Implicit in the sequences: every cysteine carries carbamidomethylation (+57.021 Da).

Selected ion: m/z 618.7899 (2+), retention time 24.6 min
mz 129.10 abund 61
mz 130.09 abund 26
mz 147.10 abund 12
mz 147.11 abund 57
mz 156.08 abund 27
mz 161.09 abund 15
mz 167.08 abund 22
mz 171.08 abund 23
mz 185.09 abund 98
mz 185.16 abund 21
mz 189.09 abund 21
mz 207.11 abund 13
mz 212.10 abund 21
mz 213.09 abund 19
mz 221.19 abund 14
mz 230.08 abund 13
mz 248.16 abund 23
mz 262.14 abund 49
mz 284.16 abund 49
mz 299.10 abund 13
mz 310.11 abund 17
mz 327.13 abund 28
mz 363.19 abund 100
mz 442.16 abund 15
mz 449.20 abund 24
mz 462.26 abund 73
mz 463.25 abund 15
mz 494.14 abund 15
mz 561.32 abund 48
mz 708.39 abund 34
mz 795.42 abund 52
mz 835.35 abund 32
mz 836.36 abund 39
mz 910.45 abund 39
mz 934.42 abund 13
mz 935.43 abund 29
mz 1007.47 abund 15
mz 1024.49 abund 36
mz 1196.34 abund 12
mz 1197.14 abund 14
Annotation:
y1 +K	147.11
y2 +D	262.14
y3 +T	363.19
y4 +V	462.26
y5 +V	561.32
y6 +F	708.39
y7 +S	795.42
y8 +D	910.45
y9 +N	1024.49
b2 +DP	213.09
b3 +N	327.13
b4 +D	442.16
y1-H2O	129.10
y1-NH3	130.09
y9-NH3	1007.47
b3-NH3	310.11
a2	185.09
int. PN	212.10
int. ND	230.08
int. DSFV	449.20
Plausible peptides:
1) DPNDSFVVTDK | 99%
Monoisotopic mass: 1235.5670 Da; Error: -1.4 ppm; Share of listed intensity explained: 66%; Neutral mass: 1235.565 Da

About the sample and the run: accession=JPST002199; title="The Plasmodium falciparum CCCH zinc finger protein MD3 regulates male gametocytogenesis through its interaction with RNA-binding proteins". Sample details: organism: Plasmodium falciparum. The proteins had been digested by trypsin. Ion dissociation was performed by HCD.